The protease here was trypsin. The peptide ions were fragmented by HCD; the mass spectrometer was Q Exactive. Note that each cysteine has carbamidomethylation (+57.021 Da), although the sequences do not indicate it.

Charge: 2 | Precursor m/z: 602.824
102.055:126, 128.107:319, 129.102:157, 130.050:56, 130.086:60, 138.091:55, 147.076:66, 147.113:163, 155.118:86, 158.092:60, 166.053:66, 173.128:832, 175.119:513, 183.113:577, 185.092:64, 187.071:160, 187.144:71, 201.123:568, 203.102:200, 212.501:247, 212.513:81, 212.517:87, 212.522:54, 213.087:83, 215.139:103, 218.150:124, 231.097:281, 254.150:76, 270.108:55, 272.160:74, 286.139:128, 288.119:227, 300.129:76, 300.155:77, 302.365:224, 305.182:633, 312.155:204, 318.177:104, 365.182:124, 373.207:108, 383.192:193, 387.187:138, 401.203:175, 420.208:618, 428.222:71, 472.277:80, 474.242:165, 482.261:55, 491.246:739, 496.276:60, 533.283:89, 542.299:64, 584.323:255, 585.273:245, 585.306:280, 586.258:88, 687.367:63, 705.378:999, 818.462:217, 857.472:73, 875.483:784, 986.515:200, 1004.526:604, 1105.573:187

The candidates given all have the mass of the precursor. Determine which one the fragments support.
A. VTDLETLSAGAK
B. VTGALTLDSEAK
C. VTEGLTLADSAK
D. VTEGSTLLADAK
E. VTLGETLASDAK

It's C: VTEGLTLADSAK. b and y ions matched to peaks: 5 for A, 5 for B, 12 for C, 8 for D and 8 for E.

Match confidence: very high, 99%
Assigned peaks: y1 = 147.113, y2 = 218.150, y3 = 305.182, y4 = 420.208, y5 = 491.246, y7 = 705.378, y8 = 818.462, y9 = 875.483, y10 = 1004.526, y11 = 1105.573, b2 = 201.123, b4 = 387.187, y1-H2O = 129.102, y1-NH3 = 130.086, y7-H2O = 687.367, y9-H2O = 857.472, y10-H2O = 986.515, b2-H2O = 183.113, b3-H2O = 312.155, b5-H2O = 482.261, a2 = 173.128, EG internal = 187.071, LT-CO internal = 187.144, TE-CO internal = 203.102, TE-H2O internal = 213.087, LT internal = 215.139, TE internal = 231.097, GLT-H2O internal = 254.150, TEG-H2O internal = 270.108, GLT internal = 272.160, TEG internal = 288.119, EGL internal = 300.155, TEGL internal = 401.203, E immonium = 102.055